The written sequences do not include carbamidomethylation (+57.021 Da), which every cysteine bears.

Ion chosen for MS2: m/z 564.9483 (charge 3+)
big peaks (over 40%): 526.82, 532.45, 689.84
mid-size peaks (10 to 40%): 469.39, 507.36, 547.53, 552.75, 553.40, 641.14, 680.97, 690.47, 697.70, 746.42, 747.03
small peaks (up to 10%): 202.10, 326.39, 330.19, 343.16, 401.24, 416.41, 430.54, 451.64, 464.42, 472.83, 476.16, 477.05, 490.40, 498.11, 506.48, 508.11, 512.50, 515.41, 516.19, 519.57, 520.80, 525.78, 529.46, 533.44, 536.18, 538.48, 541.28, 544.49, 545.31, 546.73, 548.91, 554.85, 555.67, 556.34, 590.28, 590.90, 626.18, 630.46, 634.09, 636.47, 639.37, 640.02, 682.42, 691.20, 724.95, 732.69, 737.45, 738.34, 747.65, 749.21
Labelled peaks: y4 (469.39) | y11^2 (689.84) | y12^2 (746.42) | y12^3 (498.11) | b2 (202.10) | b9^2 (529.46) | y11-98^2 (641.14) | y11-18^2 (680.97) | y12-98^2 (697.70) | b13-98^2 (724.95) | parent-98^3 (532.45)
Proposed peptide: SNITERDQIS[Phospho]PPKK - 0.99
Calculated monoisotopic mass: 1691.8244 Da
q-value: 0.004

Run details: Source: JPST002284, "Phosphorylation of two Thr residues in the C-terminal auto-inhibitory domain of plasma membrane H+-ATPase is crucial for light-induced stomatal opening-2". Sample: Arabidopsis thaliana. Sample details: material: guard cell protoplasts; extract: phosphopeptide enrichment (HAMMOC titania). Digest: trypsin. What were the spectra measured on? LTQ Orbitrap. Fragments were measured at unit resolution, so match them within 0.5 m/z.